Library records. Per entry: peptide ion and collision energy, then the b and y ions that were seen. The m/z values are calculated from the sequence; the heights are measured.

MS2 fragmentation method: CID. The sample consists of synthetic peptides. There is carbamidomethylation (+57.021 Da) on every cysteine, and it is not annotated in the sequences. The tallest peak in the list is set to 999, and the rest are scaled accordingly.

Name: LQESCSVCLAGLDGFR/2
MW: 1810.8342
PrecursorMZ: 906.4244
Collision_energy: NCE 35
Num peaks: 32
322.187 15 y2
371.193 51 b3
379.209 233 y3
458.225 26 b4
494.236 220 y4
554.284 2 y10++
607.320 92 y5
618.255 32 b5
664.341 867 y6
677.816 19 y12++
705.287 36 b6
721.332 8 y13++
735.378 531 y7
785.853 51 y14++
804.356 128 b7
848.462 263 y8
849.882 100 y15++
964.386 45 b8
1008.493 999 y9
1077.470 138 b9
1107.562 198 y10
1148.507 229 b10
1194.594 307 y11
1205.529 52 b11
1318.613 132 b12
1354.624 170 y12
1433.640 132 b13
1441.656 227 y13
1490.661 11 b14
1570.699 261 y14
1637.730 44 b15
1698.757 1 y15

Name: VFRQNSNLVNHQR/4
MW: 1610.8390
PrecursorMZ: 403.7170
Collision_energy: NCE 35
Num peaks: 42
147.417 1 y3+++
175.119 4 y1
185.431 3 y4+++
202.126 8 b3++
218.454 1 y5+++
220.622 19 y3++
247.144 30 b2
256.149 2 y6+++
266.156 10 b4++
277.643 23 y4++
294.163 4 y7+++
303.178 19 y2
323.174 28 y8+++
323.177 28 b5++
327.178 68 y5++
361.188 5 y9+++
366.693 49 b6++
383.720 128 y6++
403.245 1 b3
423.714 17 b7++
437.230 5 b11+++
440.741 218 y7++
455.908 547 y11+++
480.257 15 b8++
484.257 89 y8++
504.931 999 y12+++
529.791 3 b9++
531.304 9 b4
541.279 14 y9++
554.279 58 y4
586.812 1 b10++
605.308 9 y10++
645.347 13 b5
653.348 18 y5
655.342 1 b11++
683.358 1 y11++
719.371 1 b12++
732.379 3 b6
766.432 1 y6
846.422 2 b7
880.475 1 y7
959.506 1 b8

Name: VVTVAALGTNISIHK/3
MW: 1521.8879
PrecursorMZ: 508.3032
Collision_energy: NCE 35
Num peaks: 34
147.113 1 y1
199.132 57 y3++
199.144 57 b2
242.648 1 y4++
284.172 5 y2
299.190 1 y5++
300.192 9 b3
356.211 2 y6++
397.256 4 y3
399.260 6 b4
406.735 3 y7++
435.246 16 y8++
470.297 10 b5
484.288 6 y4
491.788 13 y9++
527.306 27 y10++
541.334 3 b6
562.825 49 y11++
597.372 2 y5
612.359 33 y12++
654.419 15 b7
662.883 999 y13++
688.898 2 b14++
711.415 3 y6
711.440 3 b8
712.417 41 y14++
812.462 1 y7
812.488 1 b9
869.484 3 y8
926.531 1 b10
982.568 1 y9
1039.615 1 b11
1124.642 1 y11
1126.647 1 b12

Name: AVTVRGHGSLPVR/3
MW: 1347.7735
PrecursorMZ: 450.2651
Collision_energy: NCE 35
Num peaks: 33
171.113 47 b2
175.119 10 y1
186.124 5 y3++
264.169 1 b5++
272.160 12 b3
274.187 2 y2
286.182 1 y5++
361.209 49 b7++
371.229 58 b4
371.240 58 y3
383.222 4 y7++
389.720 22 b8++
411.733 12 y8++
433.236 36 b9++
484.324 15 y4
489.778 56 b10++
489.783 56 y9++
527.330 5 b5
538.304 5 b11++
539.317 49 y10++
571.356 21 y5
584.352 5 b6
587.838 16 b12++
589.841 999 y11++
628.378 64 y6
639.375 27 y12++
721.410 7 b7
765.437 1 y7
778.432 1 b8
822.458 1 y8
865.464 1 b9
978.548 2 b10
978.559 2 y9

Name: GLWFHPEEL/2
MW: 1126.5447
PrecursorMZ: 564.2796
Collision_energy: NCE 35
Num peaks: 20
171.113 42 b2
261.145 28 y2
321.163 1 b5++
357.192 153 b3
369.690 1 b6++
386.187 1 y6++
390.187 5 y3
434.211 14 b7++
479.227 999 y7++
487.240 297 y4
498.732 251 b8++
504.261 81 b4
535.769 73 y8++
624.299 210 y5
641.319 250 b5
738.372 7 b6
771.367 442 y6
867.415 120 b7
957.446 519 y7
996.457 284 b8

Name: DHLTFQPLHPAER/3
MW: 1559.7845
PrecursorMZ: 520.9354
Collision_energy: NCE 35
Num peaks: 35
175.119 32 y1
188.103 1 y3++
234.116 1 b4++
236.629 17 y4++
253.093 421 b2
304.162 5 y2
305.159 84 y5++
307.650 4 b5++
361.701 8 y6++
366.177 285 b3
371.680 41 b6++
375.199 24 y3
410.227 219 y7++
420.206 53 b7++
467.225 88 b4
472.251 602 y4
474.257 53 y8++
476.748 104 b8++
545.277 210 b9++
547.791 170 y9++
593.804 8 b10++
598.315 799 y10++
609.310 316 y5
614.293 36 b5
654.857 999 y11++
693.844 55 b12++
722.394 24 y6
723.386 14 y12++
742.352 173 b6
819.447 354 y7
839.405 7 b7
947.506 12 y8
952.489 86 b8
1089.548 6 b9
1094.574 4 y9

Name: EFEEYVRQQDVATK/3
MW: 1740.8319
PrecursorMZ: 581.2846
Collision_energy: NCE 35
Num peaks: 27
248.160 14 y2
267.150 1 y5++
277.118 11 b2
319.198 26 y3
331.179 8 y6++
395.209 17 y7++
406.161 5 b3
418.266 50 y4
473.259 999 y8++
477.222 11 b7++
522.793 743 y9++
533.293 116 y5
535.203 9 b4
541.251 27 b8++
604.325 499 y10++
605.280 419 b9++
661.352 69 y6
668.846 515 y11++
698.267 6 b5
712.328 1 b11++
733.368 235 y12++
789.410 115 y7
797.335 4 b6
798.370 6 b13++
806.902 3 y13++
953.436 1 b7
1081.495 1 b8

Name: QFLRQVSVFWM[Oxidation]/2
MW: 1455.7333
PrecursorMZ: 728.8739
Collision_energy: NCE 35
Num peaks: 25
276.134 5 b2
337.193 4 b5++
352.133 232 y2
389.218 16 b3
430.243 6 b7++
479.777 13 b8++
499.201 713 y3
534.768 8 y8++
545.319 26 b4
553.311 50 b9++
591.310 8 y9++
598.269 114 y4
646.351 183 b10++
673.378 68 b5
685.301 182 y5
772.446 220 b6
784.370 29 y6
859.478 86 b7
912.428 20 y7
958.547 999 b8
1068.530 29 y8
1105.615 382 b9
1181.614 16 y9
1291.695 94 b10
1328.682 1 y10